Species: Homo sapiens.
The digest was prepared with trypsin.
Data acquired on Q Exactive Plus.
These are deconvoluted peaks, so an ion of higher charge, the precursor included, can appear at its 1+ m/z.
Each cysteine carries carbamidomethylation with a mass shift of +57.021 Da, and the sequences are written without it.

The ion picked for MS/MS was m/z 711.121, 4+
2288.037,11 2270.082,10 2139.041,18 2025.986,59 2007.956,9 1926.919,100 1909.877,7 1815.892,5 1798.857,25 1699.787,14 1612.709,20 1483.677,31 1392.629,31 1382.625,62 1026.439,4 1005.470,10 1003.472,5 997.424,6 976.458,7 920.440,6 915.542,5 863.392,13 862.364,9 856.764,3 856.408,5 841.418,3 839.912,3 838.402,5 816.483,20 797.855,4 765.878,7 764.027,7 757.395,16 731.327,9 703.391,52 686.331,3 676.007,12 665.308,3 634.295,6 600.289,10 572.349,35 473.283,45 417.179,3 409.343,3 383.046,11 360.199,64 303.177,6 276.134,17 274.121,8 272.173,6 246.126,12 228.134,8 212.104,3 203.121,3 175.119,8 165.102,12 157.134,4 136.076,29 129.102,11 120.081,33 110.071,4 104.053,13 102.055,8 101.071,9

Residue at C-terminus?
Residue: arginine (R).

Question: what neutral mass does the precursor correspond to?
2840.455 Da, obtained as 4 × (m/z − 1.00728).

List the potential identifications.
CLLDRVPEEEKDTNVQVLMVLGAGR 99%

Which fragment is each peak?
{"101.071": "imm. Q", "102.055": "imm. E", "104.053": "imm. M", "175.119": "y1", "228.134": "int. VQ", "246.126": "a2", "274.121": "b2", "303.177": "y3", "360.199": "y4", "473.283": "y5", "572.349": "y6", "600.289": "b15+++", "676.007": "b17+++", "703.391": "y7", "757.395": "b6", "816.483": "y8", "915.542": "y9", "1699.787": "b14", "1798.857": "b15", "1909.877": "b16-NH3", "1926.919": "b16", "2007.956": "b17-H2O", "2025.986": "b17"}

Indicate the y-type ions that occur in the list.
y1, y3, y4, y5, y6, y7, y8 and y9.

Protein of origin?
Protein arginine N-methyltransferase 5 (PRMT5, O14744), residues 344 to 368.

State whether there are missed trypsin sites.
Count: 2. Location: after R5 and K11.

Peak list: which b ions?
b2, b6, b14, b15, b16 and b17.